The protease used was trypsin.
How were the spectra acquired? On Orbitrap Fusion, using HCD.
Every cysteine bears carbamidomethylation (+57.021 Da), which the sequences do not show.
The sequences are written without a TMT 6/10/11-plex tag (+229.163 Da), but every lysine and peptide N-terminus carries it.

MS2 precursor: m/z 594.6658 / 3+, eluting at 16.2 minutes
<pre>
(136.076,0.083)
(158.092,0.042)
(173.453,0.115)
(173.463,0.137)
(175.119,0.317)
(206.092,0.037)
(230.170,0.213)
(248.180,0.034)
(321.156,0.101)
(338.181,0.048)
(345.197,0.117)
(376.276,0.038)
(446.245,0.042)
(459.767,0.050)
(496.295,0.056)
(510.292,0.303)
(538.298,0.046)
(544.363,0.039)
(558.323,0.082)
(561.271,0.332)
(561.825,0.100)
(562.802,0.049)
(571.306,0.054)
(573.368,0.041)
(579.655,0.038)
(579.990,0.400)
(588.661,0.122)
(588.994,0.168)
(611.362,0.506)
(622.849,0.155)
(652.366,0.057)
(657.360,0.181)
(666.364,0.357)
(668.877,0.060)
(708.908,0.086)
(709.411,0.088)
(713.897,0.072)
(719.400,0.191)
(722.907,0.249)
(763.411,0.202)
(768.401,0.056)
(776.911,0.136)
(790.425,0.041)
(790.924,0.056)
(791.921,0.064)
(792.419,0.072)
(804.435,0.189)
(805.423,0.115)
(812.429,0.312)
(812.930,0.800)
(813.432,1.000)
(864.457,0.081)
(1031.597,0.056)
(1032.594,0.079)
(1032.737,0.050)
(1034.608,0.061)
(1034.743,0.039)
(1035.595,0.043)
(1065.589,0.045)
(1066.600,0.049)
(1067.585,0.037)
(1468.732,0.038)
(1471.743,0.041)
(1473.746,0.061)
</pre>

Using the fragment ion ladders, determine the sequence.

Precursor record: m/z 594.6658 | charge 3+ | neutral mass 1780.976 Da.

In the y series, reading runs from the C-terminus and begins at water plus a proton (19.018):
y1 175.119: +156.101 = R
y2 338.181: +163.062 = Y
y4 538.298: +200.117 = a gap (could be L/I + S, or T + V, in either order)
y6 763.411: +225.113 = a gap (could be P + Q, in either order)
y7 864.457: +101.046 = T
Gap from the last y ion to MH+: 917.53 = a gap (residues unknown)

We read the b series from the N-terminus, starting from a proton (1.007):
b1 345.197: +344.190 = D with the terminal +229.16
b2 446.245: +101.048 = T
b3 561.271: +115.026 = D

The complement of y 864.457 lies 357.26 from b 561.271: K(+229.16)

Putting the steps together: DTDKT[225.113 Da][200.117 Da]YR. This is not a full sequence.

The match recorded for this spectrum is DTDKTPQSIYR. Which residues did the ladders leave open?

PQ weighs 225.111, for the gap of 225.113.
SI weighs 200.116, for the gap of 200.117.
Peptide mass: 1780.973 Da (calculated).

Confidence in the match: 99%
Peak annotations:
* 175.119 = y1
* 338.181 = y2
* 538.298 = y4
* 763.411 = y6
* 864.457 = y7
* 611.362 = y8^2
* 668.877 = y9^2
* 719.400 = y10^2
* 345.197 = b1
* 446.245 = b2
* 561.271 = b3
* 459.767 = b4^2
* 510.292 = b5^2
* 622.849 = b7^2
* 722.907 = b9^2
* 804.435 = b10^2
* 158.092 = y1-NH3
* 321.156 = y2-NH3
* 657.360 = b8-H2O^2
* 713.897 = b9-H2O^2
* 588.661 = p-H2O^3
* 588.994 = p-NH3^3
* 136.076 = immonium Y
* 230.170 = intact tag